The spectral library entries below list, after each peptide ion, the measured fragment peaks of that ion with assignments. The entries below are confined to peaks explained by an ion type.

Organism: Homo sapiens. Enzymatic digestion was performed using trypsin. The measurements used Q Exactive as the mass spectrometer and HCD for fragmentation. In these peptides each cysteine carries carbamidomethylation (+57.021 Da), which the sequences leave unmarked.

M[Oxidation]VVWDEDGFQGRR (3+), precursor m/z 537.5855
159.091 36 Imm-W
175.119 81 y1
183.113 14 b2-64
219.116 100 a2
247.110 36 b2
282.181 13 b3-64
346.180 23 b3
360.699 96 y6^2+
418.213 17 y7^2+
482.734 51 y8^2+
540.244 26 y9^2+
633.284 82 y10^2+
682.820 82 y11^2+
720.389 15 y6
732.356 15 y12^2+
Confidence: almost certain